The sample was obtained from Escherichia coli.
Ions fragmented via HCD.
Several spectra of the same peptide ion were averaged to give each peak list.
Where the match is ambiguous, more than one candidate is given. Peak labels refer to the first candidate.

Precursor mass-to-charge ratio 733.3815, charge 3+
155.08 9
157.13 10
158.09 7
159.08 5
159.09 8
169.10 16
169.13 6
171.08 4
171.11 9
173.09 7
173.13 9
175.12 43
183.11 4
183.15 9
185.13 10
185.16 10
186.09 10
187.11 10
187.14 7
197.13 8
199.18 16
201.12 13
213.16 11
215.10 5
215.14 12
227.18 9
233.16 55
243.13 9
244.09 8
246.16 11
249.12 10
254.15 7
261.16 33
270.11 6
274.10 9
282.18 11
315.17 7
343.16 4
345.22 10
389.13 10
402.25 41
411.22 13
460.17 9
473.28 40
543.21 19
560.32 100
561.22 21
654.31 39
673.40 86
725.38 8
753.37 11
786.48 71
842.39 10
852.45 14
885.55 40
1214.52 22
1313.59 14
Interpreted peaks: {"175.12": "y1", "246.16": "y2", "345.22": "y3", "402.25": "y4", "473.28": "y5", "560.32": "y6", "673.40": "y7", "786.48": "y8", "885.55": "y9", "274.10": "b3", "389.13": "b4", "460.17": "b5", "561.22": "b6", "842.39": "b9", "1214.52": "b13", "1313.59": "b14", "158.09": "y1-NH3", "543.21": "b6-H2O", "155.08": "internal-AT-H2O", "157.13": "internal-AL-CO", "159.08": "internal-SA", "169.10": "internal-PA", "171.11": "internal-VA", "173.09": "internal-AT", "173.13": "internal-IS-CO", "183.11": "internal-IS-H2O", "185.13": "internal-AL", "185.16": "internal-VL-CO", "187.11": "internal-DV-CO", "199.18": "internal-LI-CO", "201.12": "internal-IS", "213.16": "internal-VL", "215.10": "internal-DV", "215.14": "internal-LE-CO", "227.18": "internal-LI", "243.13": "internal-LE", "244.09": "internal-GAD", "282.18": "internal-PAL", "315.17": "internal-SAGV", "343.16": "internal-GADV", "411.22": "internal-PALE"}
Putative peptide: SGEDATPALEGADVVLISAGVAR 0.99
Backbone bonds with an ion: 15 of 22 | Source protein: Malate dehydrogenase (mdh, P61889) | Position in protein: 59-81 | Protein's organism: Escherichia coli